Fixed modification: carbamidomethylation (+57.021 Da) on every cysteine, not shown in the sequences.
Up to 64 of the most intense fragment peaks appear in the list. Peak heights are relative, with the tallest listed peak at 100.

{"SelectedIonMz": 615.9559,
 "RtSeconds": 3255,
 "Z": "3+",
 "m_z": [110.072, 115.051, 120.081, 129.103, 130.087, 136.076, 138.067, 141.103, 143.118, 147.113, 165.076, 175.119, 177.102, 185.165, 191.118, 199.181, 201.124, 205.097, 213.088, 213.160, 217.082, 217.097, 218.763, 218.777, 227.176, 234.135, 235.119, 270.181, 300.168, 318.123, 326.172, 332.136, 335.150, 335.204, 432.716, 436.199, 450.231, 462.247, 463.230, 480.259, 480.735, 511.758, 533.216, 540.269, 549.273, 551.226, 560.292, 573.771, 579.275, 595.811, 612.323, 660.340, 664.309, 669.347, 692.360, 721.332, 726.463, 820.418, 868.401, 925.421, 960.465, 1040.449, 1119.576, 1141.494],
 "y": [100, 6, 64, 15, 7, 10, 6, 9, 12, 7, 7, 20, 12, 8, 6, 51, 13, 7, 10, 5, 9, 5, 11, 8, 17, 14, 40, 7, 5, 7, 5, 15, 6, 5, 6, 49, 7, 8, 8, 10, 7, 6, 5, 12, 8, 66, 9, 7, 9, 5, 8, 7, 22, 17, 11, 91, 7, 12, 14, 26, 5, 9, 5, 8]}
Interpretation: HPDLK(gg)TDGFGIDTCR
Probability: 0.99
Monoisotopic mass: 1844.8475 Da | Mass error: -0.9 ppm | Matched intensity: 60% | Bonds covered: 12 of 14 | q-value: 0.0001 | Protein match: Calpain small subunit 1 (CAPNS1, P04632) | Organism: Homo sapiens | Measured neutral mass: 1844.846 Da
Peak identities: {"immonium H": 110.072, "y6": 721.332, "y4": 551.226, "immonium F": 120.081, "y3": 436.199, "b2": 235.119, "y8": 925.421, "y5": 664.309, "y1": 175.119, "b3-H2O": 332.136, "y7": 868.401, "int(GF-CO)": 177.102, "int(PD)": 213.088, "y9": 1040.449, "int(TD)": 217.082, "y10": 1141.494, "b4": 463.230, "int(GF)": 205.097, "y2-NH3": 318.123, "b8-H2O++": 480.735, "y2": 335.150, "y4-H2O": 533.216, "int(PDL)": 326.172}

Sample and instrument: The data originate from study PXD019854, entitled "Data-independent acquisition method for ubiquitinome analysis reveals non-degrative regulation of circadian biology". The origin of the sample is Homo sapiens. Experimental condition: strain: U2OS; material: cells; treatment: MG132 (proteasome inhibitor); dose: 10 µM; time: 4 h; medium: DMEM with 10% fetal bovine serum; extract: diGly (K-ε-GG) antibody enrichment; fraction: pool P1. Proteins were subjected to digestion with trypsin. Measured on Q Exactive (HCD).